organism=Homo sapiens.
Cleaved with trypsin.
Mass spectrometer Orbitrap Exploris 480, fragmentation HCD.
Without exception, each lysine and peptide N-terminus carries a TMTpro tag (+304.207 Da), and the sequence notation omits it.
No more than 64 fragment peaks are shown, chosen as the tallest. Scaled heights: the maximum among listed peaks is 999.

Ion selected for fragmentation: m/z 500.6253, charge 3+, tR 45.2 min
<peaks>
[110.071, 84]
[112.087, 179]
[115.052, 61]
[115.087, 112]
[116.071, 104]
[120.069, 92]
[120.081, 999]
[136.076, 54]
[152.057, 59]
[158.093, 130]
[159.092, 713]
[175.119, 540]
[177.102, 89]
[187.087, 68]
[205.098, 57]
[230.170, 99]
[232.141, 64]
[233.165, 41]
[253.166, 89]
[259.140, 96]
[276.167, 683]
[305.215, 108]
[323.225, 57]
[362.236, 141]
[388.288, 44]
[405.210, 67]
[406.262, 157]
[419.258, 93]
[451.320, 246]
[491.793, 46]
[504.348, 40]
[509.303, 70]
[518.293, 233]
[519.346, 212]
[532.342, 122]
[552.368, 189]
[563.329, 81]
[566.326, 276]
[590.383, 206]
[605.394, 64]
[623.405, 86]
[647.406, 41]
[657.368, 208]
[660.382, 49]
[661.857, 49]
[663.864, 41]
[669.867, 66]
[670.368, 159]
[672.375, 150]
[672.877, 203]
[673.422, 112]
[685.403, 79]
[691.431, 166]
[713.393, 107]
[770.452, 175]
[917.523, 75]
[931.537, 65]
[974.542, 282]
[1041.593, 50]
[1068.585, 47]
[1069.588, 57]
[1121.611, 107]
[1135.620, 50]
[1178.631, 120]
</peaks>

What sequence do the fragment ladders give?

Precursor at m/z 500.6253 and 3+, hence neutral mass 1498.854 Da.

The y-ion series, read from the C-terminus, with a start of 19.018 (water plus a proton):
y1 175.119: +156.101 = R
y2 276.167: +101.048 = T
y3 405.210: +129.043 = E
y4 518.293: +113.083 = L/I
Mass difference, last y ion to MH+: 981.57 = residues left unassigned

b ions read from the N-terminal end; the starting point is a proton (1.007):
b1 362.236: +361.229 = G with the terminal +304.21
b2 509.303: +147.067 = F
b3 566.326: +57.023 = G
b4 713.393: +147.067 = F

Given the precursor mass, the b ion at 713.393 and the y ion at 518.293 break bonds that are 269.18 apart: a gap that may be L/I + R (this step gives no order)

Result: GFGF{269.18}LETR, incomplete where a mass is shown. Mass does not tell L from I, so L stands for either.

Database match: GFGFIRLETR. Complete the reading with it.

The gap of 269.18 is IR, calculated 269.185.
Peptide mass: 1498.858 Da (calculated).

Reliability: very strong
Marked peaks: 120.081 Imm-F | 276.167 y2 | 175.119 y1 | 974.542 y8-NH3 | 566.326 b3 | 518.293 y4 | 657.368 y5-NH3 | 112.087 Imm-R-NH3 | 770.452 y6-NH3 | 362.236 b1 | 158.093 y1-NH3 | 305.215 cleaved tag | 713.393 b4 | 1121.611 y9-NH3 | 259.140 y2-NH3 | 177.102 FG-CO internal | 685.403 a4 | 917.523 y7-NH3 | 509.303 b2 | 405.210 y3 | 205.098 FG internal | 491.793 b6++